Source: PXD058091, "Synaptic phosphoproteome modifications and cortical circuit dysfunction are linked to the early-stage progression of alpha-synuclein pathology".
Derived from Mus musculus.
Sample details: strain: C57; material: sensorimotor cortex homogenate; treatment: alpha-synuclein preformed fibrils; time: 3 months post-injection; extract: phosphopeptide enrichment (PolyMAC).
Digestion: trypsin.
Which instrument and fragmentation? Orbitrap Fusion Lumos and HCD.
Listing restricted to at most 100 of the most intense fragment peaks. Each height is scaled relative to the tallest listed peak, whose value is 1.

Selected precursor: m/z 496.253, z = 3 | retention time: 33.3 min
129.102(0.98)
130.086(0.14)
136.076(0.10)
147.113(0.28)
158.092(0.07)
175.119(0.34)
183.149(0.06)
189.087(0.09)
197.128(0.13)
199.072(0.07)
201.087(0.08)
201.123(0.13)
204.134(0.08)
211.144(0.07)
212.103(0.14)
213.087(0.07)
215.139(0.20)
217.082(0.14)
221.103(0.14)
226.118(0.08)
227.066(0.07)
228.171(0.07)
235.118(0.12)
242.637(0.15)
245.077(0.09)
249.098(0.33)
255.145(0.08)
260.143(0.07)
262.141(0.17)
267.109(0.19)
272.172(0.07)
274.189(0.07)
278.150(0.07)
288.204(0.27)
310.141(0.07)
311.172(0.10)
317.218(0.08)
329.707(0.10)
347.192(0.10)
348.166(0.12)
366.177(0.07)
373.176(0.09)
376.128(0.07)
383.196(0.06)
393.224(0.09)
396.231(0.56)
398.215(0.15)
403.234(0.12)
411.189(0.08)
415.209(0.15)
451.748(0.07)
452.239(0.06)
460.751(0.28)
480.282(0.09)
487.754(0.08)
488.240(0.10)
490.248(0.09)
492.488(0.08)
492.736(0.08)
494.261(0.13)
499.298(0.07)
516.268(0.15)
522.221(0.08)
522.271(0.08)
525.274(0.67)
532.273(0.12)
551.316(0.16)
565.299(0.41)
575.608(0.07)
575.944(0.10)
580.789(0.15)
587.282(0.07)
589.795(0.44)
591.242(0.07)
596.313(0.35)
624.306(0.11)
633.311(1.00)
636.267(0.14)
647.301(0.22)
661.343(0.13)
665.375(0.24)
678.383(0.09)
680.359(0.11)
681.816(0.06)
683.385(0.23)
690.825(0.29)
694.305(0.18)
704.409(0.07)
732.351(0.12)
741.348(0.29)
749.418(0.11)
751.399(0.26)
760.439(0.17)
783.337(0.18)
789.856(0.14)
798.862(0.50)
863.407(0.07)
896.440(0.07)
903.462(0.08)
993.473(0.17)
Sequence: EHVKPLFNMEDK
Conf.: fairly confident, 90%
Modifications: none | Elemental formula: C66H103N17O20S | Calculated mass: 1485.7286 Da | Matched intensity: 20% | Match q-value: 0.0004 | Protein match: Bleomycin hydrolase (Blmh, Q8R016)
Identified fragments: 129.102 = y1-H2O+; 249.098 = b2-H2O+; 147.113 = y1+; 267.109 = b2+; 783.337 = y6+; 993.473 = y8+; 262.141 = y2+; 636.267 = y5+; 130.086 = y1-NH3+; 348.166 = b3-H2O+; 488.240 = y8-H2O++; 490.248 = precursor-H2O+++; 373.176 = y3-H2O+; 522.221 = y4+; 366.177 = b3+; 704.409 = b6+